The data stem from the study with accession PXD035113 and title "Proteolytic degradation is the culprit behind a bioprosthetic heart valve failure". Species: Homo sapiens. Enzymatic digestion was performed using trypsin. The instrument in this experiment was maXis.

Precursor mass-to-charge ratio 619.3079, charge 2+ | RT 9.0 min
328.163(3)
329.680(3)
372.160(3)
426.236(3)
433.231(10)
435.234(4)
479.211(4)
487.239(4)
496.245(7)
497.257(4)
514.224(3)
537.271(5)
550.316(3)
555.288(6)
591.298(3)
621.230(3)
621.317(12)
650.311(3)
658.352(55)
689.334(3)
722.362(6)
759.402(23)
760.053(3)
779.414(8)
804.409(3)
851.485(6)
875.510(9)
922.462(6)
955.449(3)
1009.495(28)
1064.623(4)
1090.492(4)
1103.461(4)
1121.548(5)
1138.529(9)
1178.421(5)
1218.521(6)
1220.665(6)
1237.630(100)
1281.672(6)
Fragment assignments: y6 658.352 | y9 1009.495 | y7 759.402 | y10 1138.529 | y9-H2O++ 496.245 | y8 922.462 | b4 479.211 | y6++ 329.680
Match: VESYTPQTQGK - 0.99
Monoisotopic mass: 1236.5986 Da; Error: +2.1 ppm; Share of listed intensity explained: 35%; Bonds covered: 5 of 10; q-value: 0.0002; Protein match: Complement component C8 beta chain (C8B, P07358); Protein's organism: Homo sapiens; Peptide ends: one end was not made by the enzyme